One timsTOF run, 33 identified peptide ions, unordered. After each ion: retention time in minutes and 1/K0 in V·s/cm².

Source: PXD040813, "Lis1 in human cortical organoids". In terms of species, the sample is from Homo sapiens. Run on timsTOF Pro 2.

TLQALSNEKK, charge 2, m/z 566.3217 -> 1/K0 0.891, RT 8.3 min
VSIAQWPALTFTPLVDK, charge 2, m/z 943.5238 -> 1/K0 1.112, RT 87.3 min
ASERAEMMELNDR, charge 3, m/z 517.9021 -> 1/K0 0.763, RT 23.5 min
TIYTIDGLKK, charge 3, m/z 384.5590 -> 1/K0 0.694, RT 30.2 min
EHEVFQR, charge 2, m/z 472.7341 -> 1/K0 0.782, RT 7.4 min
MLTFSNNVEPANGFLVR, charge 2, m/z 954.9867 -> 1/K0 1.092, RT 66.4 min
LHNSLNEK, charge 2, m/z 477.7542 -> 1/K0 0.806, RT 3.5 min
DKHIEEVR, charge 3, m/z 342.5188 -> 1/K0 0.686, RT 3.8 min
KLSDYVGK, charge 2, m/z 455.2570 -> 1/K0 0.798, RT 10.5 min
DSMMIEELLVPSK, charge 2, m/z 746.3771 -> 1/K0 0.973, RT 75.6 min
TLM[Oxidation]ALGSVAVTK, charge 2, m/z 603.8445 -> 1/K0 0.935, RT 39.7 min
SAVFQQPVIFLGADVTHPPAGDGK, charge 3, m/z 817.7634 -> 1/K0 0.995, RT 66.9 min
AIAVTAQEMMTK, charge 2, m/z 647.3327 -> 1/K0 0.920, RT 39.7 min
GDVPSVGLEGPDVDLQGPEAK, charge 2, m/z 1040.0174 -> 1/K0 1.103, RT 58.2 min
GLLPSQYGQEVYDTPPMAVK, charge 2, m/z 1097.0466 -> 1/K0 1.170, RT 63.0 min
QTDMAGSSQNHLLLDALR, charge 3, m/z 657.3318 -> 1/K0 0.834, RT 52.3 min
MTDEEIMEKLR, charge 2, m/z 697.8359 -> 1/K0 0.965, RT 42.5 min
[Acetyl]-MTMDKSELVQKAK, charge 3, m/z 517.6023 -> 1/K0 0.776, RT 32.0 min
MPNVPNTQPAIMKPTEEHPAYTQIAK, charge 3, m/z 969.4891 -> 1/K0 0.996, RT 46.7 min
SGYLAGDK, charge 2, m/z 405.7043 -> 1/K0 0.732, RT 8.6 min
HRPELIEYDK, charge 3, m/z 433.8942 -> 1/K0 0.732, RT 22.1 min
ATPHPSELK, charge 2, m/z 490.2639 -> 1/K0 0.822, RT 7.1 min
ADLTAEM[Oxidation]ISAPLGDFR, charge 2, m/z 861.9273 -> 1/K0 1.044, RT 62.2 min
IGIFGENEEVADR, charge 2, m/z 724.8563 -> 1/K0 0.966, RT 48.1 min
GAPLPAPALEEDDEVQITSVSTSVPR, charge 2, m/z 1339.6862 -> 1/K0 1.282, RT 66.7 min
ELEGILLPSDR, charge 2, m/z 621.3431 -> 1/K0 0.914, RT 54.8 min
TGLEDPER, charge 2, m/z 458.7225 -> 1/K0 0.774, RT 12.6 min
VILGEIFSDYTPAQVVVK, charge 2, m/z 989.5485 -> 1/K0 1.137, RT 80.1 min
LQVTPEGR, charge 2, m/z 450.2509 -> 1/K0 0.749, RT 14.9 min
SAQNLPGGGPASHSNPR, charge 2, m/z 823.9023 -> 1/K0 0.997, RT 10.6 min
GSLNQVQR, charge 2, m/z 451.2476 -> 1/K0 0.760, RT 7.3 min
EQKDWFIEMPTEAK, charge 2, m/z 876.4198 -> 1/K0 1.047, RT 55.1 min
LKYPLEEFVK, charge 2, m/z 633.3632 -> 1/K0 0.944, RT 52.4 min